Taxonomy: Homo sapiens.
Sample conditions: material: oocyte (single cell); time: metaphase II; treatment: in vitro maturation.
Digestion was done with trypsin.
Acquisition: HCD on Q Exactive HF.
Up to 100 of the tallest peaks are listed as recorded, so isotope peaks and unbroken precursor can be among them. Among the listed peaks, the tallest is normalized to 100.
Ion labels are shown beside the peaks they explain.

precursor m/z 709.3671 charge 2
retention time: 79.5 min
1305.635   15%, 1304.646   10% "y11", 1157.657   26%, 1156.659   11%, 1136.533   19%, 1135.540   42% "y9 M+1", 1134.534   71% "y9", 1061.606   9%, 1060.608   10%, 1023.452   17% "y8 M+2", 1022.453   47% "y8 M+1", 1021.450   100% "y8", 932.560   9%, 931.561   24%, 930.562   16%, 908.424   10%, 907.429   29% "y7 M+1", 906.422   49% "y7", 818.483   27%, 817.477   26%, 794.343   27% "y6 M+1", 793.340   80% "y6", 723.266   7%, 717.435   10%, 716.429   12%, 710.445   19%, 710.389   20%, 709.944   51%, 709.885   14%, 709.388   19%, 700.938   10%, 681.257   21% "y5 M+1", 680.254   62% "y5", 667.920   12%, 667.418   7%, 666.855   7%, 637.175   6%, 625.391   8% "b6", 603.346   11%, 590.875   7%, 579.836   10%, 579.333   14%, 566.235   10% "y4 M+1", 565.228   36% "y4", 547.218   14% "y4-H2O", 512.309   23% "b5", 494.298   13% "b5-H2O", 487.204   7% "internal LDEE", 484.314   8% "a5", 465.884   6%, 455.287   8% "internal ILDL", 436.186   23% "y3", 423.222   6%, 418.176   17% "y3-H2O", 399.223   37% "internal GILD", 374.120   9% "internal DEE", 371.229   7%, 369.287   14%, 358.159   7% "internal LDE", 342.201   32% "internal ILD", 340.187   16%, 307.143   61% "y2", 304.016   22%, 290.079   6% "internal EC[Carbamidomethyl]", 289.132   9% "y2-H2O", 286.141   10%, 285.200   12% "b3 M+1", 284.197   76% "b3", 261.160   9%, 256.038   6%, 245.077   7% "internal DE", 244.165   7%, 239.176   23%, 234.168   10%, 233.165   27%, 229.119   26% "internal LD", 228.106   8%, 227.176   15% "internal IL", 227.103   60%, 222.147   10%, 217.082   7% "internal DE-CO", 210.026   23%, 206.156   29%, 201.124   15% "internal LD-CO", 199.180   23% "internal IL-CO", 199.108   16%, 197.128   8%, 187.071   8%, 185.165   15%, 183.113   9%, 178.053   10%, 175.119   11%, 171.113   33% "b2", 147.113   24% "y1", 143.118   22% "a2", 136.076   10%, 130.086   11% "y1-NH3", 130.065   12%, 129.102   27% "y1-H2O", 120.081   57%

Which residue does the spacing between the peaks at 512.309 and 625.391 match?
The spacing comes out at 113.082. That corresponds to leucine or isoleucine (L/I), residue mass 113.084.

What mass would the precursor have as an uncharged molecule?
By the relation M = (m/z − 1.00728) × 2, M is 1416.720 Da.

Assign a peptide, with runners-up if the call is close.
LGILDLLDEEC[Carbamidomethyl]K
Confidence: 99%

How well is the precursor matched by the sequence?
m/z (calc) = 709.3658; error = +1.8 ppm.

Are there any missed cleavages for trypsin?
Missed sites: 0.

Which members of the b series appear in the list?
b2, b3, b5 and b6.

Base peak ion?
The ion y8 accounts for m/z 1021.450: the last 8 residues (DLLDEECK), charge 1+.